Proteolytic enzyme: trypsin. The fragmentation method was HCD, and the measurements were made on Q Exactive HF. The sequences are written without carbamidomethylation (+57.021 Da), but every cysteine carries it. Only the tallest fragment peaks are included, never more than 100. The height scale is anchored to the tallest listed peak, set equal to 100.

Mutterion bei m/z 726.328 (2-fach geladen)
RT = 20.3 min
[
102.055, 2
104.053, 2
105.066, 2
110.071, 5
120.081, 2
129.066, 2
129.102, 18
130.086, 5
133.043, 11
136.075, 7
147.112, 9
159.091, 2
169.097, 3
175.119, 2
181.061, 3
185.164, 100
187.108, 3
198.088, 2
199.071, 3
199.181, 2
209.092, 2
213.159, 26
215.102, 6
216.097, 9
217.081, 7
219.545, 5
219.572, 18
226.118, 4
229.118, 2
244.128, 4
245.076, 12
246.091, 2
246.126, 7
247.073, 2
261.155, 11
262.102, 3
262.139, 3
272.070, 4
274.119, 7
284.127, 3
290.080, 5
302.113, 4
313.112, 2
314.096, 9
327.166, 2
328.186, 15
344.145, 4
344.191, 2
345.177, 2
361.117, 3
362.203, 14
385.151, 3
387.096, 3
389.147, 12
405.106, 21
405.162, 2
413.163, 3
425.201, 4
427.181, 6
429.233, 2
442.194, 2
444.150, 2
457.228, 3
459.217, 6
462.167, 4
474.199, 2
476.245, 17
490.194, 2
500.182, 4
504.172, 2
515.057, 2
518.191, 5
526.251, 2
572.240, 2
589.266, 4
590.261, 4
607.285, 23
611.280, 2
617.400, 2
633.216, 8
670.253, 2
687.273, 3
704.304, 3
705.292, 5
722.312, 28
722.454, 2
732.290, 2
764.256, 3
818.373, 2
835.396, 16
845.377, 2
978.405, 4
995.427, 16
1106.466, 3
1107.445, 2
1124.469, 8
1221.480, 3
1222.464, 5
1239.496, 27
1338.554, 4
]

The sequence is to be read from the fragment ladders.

The precursor has m/z 726.328 and charge 2+, which gives a neutral mass of 1450.641 Da.

Beginning at water plus a proton (19.018), read the y ions from the C-terminus:
y1 147.112: +128.094 = K
y2 261.155: +114.043 = N
y3 362.203: +101.048 = T
y4 476.245: +114.042 = N
y5 607.285: +131.040 = M
y6 722.312: +115.027 = D
y7 835.396: +113.084 = L/I
y8 995.427: +160.031 = C(+57.02)
y9 1124.469: +129.042 = E
y10 1239.496: +115.027 = D
y11 1338.554: +99.058 = V
The last y ion falls 113.09 short of MH+, which corresponds to L/I

Start at 1.007 (a proton) and follow the b series from the N-terminus:
b2 213.159: +212.152 = possibly L/I + V
b3 328.186: +115.027 = D
b4 457.228: +129.042 = E
b ion 845.377: +388.149 = a gap of unknown composition

IVDECIDMNTNK, calculated mass 1450.643 Da, is the peptide that was matched. Telling L from I takes more than these masses.

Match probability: 0.99
Labelled peaks: imm E 102.06, imm M 104.05, y(1)-H2O 129.10, y(1)-NH3 130.09, imm C(cam) 133.04, y(1) 147.11, a(2) 185.16, int VD-CO 187.11, int NT-H2O 198.09, b(2) 213.16, int VD 215.10, int NT 216.10, int DE-CO 217.08, int ID 229.12, y(2)-NH3 244.13, int DE 245.08, int MN 246.09, int CI-CO 246.13, int DM 247.07, y(2) 261.16, int EC-H2O 272.07, int CI 274.12, int EC 290.08, b(3) 328.19, int VDE 344.15, y(3)-H2O 344.19, y(3)-NH3 345.18, int DMN 361.12, y(3) 362.20, int DEC-H2O 387.10, int CID 389.15, int DEC 405.11, a(4) 429.23, b(4) 457.23, y(4)-NH3 459.22, int DMNT 462.17, int IDMN 474.20, y(4) 476.25, int VDEC 504.17, int DECI 518.19, y(5)-NH3 590.26, y(5) 607.29, y(6)-H2O 704.30, y(6)-NH3 705.29, y(6) 722.31, y(7)-NH3 818.37, y(7) 835.40, b(7) 845.38, y(8)-NH3 978.41, y(8) 995.43, y(9)-H2O 1106.47, y(9)-NH3 1107.45, y(9) 1124.47, y(10)-H2O 1221.48, y(10)-NH3 1222.46, y(10) 1239.50, y(11) 1338.55